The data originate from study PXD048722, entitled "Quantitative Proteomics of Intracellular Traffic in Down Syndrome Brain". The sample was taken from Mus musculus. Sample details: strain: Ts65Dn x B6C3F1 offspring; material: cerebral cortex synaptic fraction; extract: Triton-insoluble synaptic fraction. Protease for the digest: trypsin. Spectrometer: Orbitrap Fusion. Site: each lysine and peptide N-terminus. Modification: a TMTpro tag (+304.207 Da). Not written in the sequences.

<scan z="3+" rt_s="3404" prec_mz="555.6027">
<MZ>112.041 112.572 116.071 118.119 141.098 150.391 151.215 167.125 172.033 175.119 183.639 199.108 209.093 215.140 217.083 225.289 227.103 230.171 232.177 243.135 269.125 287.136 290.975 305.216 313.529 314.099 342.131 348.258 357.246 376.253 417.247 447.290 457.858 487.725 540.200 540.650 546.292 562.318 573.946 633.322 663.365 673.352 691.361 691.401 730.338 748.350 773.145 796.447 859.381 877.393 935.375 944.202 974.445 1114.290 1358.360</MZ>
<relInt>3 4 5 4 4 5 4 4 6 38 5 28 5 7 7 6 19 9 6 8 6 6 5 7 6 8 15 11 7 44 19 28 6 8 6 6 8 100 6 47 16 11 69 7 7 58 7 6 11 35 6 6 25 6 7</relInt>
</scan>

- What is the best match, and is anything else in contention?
  AADEPEDSELER (high, 99%)

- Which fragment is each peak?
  {"b3": 562.318, "b4": 691.361, "y6": 748.350, "y5": 633.322, "b1": 376.253, "y1": 175.119, "y7": 877.393, "b2": 447.290, "int. EP-CO": 199.108, "y8": 974.445, "y3": 417.247, "int. EP": 227.103, "a4": 663.365, "int. DEP": 342.131, "y7-H2O": 859.381, "a1": 348.258, "b4-H2O": 673.352, "int. EL": 243.135, "y8²⁺": 487.725, "y4": 546.292, "int. EL-CO": 215.140, "y6-H2O": 730.338, "int. SE": 217.083, "tag ion": 305.216, "y2-NH3": 287.136, "int. EP-H2O": 209.093}

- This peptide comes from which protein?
  Serine/threonine-protein kinase LMTK3 (Lmtk3, Q5XJV6), residues 1299 to 1310.

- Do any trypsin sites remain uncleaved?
  None were missed.

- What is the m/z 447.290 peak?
  Peak at m/z 447.290, assigned b2: the first 2 residues (AA), charge 1+.